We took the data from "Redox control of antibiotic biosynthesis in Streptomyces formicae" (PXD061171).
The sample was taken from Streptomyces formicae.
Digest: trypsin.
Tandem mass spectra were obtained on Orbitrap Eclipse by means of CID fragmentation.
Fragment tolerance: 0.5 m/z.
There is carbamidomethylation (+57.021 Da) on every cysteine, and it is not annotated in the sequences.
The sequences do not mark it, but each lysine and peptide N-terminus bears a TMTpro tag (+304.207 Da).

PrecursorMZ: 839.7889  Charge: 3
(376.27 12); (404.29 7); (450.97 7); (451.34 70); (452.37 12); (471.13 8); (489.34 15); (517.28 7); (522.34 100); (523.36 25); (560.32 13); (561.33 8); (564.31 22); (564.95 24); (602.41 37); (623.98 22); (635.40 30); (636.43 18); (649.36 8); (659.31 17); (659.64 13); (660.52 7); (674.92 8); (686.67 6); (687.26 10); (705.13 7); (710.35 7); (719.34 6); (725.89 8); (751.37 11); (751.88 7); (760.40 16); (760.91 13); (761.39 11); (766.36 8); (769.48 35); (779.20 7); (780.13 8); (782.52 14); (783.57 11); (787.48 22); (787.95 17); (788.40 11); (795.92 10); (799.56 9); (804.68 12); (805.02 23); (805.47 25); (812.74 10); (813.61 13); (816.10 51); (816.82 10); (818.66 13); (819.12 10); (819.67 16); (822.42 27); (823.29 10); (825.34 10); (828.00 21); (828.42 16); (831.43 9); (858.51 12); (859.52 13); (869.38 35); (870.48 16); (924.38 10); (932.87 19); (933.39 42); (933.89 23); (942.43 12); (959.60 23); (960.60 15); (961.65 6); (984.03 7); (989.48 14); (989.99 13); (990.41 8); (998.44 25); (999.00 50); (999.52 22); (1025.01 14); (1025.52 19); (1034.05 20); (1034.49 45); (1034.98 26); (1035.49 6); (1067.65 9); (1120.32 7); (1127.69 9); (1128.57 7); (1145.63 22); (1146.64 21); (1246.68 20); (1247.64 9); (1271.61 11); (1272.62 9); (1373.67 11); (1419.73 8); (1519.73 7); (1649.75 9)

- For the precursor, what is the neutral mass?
  (m/z − 1.00728) × 3 = 2516.345 Da.

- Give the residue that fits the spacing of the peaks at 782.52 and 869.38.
  The step is 86.86; serine (S) has residue mass 87.03 and matches it.

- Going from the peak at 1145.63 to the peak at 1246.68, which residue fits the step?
  The peaks are 101.05 apart, matching threonine (T) with residue mass 101.05.

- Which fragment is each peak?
  376.27 = b1+ | 451.34 = y1+ | 452.37 = y1+ 13C | 522.34 = y2+ | 523.36 = y2+ 13C | 560.32 = b3+ | 623.98 = b9++ | 635.40 = y3+ | 710.35 = b11++ | 751.37 = b12-H2O++ | 760.40 = b12++ | 769.48 = b5-H2O+ | 780.13 = y11++ | 782.52 = y4+ | 787.48 = b5+ | 816.10 = b13-H2O++ | 858.51 = b6+ | 859.52 = b14-H2O++ | 869.38 = y5+ | 870.48 = y5+ 13C | 933.39 = b15-H2O++ or b15-NH3++ | 959.60 = b7+ | 960.60 = b7+ 13C | 989.48 = b16-H2O++ | 999.00 = b16++ | 1025.01 = b17-H2O++ | 1034.49 = b17++ | 1145.63 = b8+ | 1246.68 = b9+ | 1247.64 = b9+ 13C | 1271.61 = y9+ | 1272.62 = y9+ 13C | 1519.73 = b12+

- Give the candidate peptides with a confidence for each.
  AALVQATWTGDTESM[Oxidation]IAK
Estimated confidence: 0.99